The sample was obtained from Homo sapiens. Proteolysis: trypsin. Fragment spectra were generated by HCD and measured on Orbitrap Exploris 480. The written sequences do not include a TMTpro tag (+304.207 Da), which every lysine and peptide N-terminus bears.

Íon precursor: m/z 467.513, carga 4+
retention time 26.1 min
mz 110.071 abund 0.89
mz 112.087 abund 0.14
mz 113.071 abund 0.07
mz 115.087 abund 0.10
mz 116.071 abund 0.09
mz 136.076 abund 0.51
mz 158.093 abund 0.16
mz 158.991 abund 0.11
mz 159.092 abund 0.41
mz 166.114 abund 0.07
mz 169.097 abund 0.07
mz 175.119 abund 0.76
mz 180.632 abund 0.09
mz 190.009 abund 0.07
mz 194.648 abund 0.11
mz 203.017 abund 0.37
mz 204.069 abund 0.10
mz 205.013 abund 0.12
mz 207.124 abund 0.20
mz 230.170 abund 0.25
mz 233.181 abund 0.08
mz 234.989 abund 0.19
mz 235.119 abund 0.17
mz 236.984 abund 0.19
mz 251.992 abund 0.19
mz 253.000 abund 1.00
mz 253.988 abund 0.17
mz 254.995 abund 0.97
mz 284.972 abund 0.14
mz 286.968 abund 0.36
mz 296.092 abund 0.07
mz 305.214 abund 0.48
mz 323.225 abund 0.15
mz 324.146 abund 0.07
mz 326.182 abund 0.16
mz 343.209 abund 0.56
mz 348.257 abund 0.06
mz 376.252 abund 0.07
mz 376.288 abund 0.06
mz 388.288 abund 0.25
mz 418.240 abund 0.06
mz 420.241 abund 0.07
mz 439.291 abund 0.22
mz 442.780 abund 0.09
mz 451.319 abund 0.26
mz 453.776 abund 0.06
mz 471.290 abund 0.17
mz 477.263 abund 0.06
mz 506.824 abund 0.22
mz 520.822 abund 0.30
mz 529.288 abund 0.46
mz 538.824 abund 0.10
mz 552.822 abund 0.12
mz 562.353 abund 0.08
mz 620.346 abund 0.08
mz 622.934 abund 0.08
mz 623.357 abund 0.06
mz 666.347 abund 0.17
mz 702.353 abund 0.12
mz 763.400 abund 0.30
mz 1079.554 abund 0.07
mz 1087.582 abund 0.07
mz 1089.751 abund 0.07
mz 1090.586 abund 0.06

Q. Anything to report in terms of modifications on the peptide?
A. Yes, modified as follows: oxidation on M1.

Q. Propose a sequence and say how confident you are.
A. M(ox)KGYPHWPAR
Confidence in the match: very high

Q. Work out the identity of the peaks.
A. y(1) 175.119 | y(3) 343.209 | y(4) 529.288 | y(5) 666.347 | y(6) 763.400 | b(2)(2+) 442.780 | b(3)(2+) 471.290 | b(4)(2+) 552.822 | y(1)-NH3 158.093 | y(3)-NH3 326.182 | H immonium 110.071 | R-NH3 immonium 112.087 | Y immonium 136.076 | W immonium 159.092 | cleaved tag 305.214

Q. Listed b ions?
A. b2, b3 and b4.